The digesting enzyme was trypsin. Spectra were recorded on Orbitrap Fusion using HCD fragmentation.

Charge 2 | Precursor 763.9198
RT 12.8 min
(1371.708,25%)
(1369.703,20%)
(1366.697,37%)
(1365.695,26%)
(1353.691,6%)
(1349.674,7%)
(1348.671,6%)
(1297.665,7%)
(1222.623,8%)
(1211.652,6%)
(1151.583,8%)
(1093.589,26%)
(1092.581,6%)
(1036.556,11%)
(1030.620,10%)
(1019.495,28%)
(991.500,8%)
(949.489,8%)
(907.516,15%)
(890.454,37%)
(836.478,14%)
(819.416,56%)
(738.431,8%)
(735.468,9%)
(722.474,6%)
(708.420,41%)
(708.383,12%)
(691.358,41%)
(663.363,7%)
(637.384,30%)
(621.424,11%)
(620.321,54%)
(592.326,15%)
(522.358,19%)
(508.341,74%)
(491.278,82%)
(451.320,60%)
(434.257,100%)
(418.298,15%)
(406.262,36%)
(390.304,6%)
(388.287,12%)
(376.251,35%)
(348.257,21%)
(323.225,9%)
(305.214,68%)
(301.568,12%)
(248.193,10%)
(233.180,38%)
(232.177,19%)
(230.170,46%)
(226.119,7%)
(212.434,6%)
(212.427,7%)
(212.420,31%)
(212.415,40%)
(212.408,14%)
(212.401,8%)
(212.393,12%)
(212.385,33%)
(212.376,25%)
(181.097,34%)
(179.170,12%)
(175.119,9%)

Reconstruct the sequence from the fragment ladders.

Precursor m/z = 763.9198, charge = 2+, neutral mass = 1525.825 Da.

The y ladder begins at 19.018 (water plus a proton) and is read from the C-terminus:
y1 451.320: +432.302 = K(+304.21)
y2 508.341: +57.021 = G
y3 637.384: +129.043 = E
y4 708.420: +71.036 = A
y5 836.478: +128.058 = Q
y6 907.516: +71.038 = A
y7 1036.556: +129.040 = E
y8 1151.583: +115.027 = D
From the end of the y ladder to the whole peptide (MH+): 375.25 = A with the terminal +304.21

b-ion ladder, read starting at the N-terminus, from a single proton (1.007):
b1 376.251: +375.244 = A with the terminal +304.21
b2 491.278: +115.027 = D
b3 620.321: +129.043 = E
b4 691.358: +71.037 = A
b5 819.416: +128.058 = Q
b6 890.454: +71.038 = A
b7 1019.495: +129.041 = E
Gap from the last b ion to MH+ - H2O: 489.33 = possibly G + K(+304.21) (order not shown)

The peptide matched here is [+304.2071]-ADEAQAEGK[+304.2071]; its mass is calculated as 1525.823 Da.

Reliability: 99%
Peak assignments: y1 451.320; y2 508.341; y3 637.384; y4 708.420; y5 836.478; y6 907.516; y7 1036.556; y8 1151.583; b1 376.251; b2 491.278; b3 620.321; b4 691.358; b5 819.416; b6 890.454; b7 1019.495; a1 348.257; a3 592.326; a4 663.363; a7 991.500; cleaved tag 305.214